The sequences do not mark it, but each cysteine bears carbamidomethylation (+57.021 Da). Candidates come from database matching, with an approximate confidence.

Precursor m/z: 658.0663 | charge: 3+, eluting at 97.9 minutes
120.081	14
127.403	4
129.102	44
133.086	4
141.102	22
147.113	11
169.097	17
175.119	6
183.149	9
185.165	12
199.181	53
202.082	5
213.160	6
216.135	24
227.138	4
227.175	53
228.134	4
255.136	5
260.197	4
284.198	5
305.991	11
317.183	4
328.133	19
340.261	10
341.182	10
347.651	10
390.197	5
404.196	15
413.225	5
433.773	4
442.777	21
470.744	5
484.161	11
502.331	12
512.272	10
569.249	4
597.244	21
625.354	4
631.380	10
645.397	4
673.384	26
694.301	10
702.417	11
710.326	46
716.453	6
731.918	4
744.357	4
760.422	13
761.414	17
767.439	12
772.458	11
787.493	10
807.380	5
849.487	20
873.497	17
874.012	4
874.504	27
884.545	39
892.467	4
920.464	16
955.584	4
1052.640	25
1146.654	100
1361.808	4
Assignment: ILLVATSKPTVFAETILR
Estimated probability: 99%
Competing matches: none
Modifications: none | Elemental formula: C92H158N22O25 | Precursor mass error: +0.1 ppm | Taxon: Clostridioides difficile | Stretches of unproven order: T6-K8, P9-V11, T15-L17
Peak annotations:
mz,ion
120.081,imm. F
175.119,y1
199.181,a2
227.175,b2
284.198,internal LVA
317.183,internal TSK
340.261,b3
502.331,y4
631.380,y5
702.417,y6
731.918,y13(2+)
767.439,y14(2+)
849.487,y7
1146.654,y10

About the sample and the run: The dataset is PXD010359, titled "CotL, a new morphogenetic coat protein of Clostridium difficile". Sample: Clostridioides difficile 630. Conditions of this sample: strain: 630; material: spores; extract: total spore proteins, urea 8 M. Digestion of the proteins employed trypsin. Instrument = Q Exactive HF; fragmentation = HCD.